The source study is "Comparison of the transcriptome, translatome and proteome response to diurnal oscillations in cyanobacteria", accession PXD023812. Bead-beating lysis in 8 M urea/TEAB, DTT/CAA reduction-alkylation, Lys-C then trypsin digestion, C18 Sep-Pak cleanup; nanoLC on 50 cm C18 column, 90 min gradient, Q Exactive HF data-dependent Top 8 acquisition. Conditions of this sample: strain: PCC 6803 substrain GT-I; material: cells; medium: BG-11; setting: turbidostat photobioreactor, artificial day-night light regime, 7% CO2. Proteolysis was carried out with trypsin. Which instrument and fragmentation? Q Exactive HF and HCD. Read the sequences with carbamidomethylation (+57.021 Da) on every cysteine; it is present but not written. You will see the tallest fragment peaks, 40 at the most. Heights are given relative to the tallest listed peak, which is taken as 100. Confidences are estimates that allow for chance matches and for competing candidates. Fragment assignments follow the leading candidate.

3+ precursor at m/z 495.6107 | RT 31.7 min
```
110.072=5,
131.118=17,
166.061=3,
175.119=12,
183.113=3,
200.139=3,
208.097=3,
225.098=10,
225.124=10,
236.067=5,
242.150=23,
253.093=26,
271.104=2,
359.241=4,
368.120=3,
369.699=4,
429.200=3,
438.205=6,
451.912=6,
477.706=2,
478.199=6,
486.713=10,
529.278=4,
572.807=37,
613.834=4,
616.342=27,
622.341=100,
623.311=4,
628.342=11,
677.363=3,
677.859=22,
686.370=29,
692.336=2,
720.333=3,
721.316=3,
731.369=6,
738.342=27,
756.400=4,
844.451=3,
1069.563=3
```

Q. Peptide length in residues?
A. 14 residues in total.

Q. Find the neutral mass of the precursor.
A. The m/z less the proton mass (1.00728), all multiplied by 3, is 1483.810 Da.

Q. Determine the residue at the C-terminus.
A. Arginine, written R.

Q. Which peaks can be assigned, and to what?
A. 175.12 -> y_1, 359.24 -> y_3, 616.34 -> y_6, 731.37 -> y_7, 844.45 -> y_8, 572.81 -> y_11 2+, 622.34 -> y_12 2+, 686.37 -> y_13 2+, 242.15 -> b_2, 613.83 -> y_12-NH3 2+, 677.36 -> y_13-H2O 2+, 677.86 -> y_13-NH3 2+, 225.12 -> b_2-NH3

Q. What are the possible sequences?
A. IQVSGRLN(deam)GAEIAR, very strong